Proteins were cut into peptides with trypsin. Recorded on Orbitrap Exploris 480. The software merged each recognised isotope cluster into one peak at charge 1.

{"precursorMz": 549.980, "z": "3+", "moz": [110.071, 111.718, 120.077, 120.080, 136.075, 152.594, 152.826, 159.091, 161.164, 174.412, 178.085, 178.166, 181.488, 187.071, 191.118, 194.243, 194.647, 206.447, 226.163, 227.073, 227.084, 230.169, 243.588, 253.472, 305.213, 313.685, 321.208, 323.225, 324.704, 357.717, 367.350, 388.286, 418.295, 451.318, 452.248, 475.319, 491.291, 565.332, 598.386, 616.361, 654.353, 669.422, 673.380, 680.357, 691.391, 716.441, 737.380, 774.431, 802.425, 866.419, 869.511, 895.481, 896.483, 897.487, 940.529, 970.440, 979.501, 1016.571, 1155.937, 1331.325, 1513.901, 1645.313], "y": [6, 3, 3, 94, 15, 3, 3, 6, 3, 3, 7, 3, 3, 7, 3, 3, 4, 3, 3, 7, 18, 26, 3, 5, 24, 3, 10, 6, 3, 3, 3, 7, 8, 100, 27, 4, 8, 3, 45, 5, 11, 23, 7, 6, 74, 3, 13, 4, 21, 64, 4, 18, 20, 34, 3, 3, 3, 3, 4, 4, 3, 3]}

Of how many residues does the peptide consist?
9 residues long.

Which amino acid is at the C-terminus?
Lysine (K).

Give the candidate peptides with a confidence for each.
[TMTpro]-M[Oxidation]LDGELAFK[TMTpro] - 99%

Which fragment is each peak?
451.318 [y1+], 120.080 [immonium F], 866.419 [b5+], 598.386 [y2+], 452.248 [b1+], 305.213 [cleaved tag], 669.422 [y3+], 802.425 [b5-CH4SO+], 737.380 [b4+], 187.071 [internal GE], 673.380 [b4-CH4SO+], 680.357 [b3+], 616.361 [b3-CH4SO+], 565.332 [b2+], 226.163 [y1++], 979.501 [b6+]

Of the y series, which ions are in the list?
y1, y2 and y3.

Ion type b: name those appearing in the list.
b1, b2, b3, b4, b5 and b6.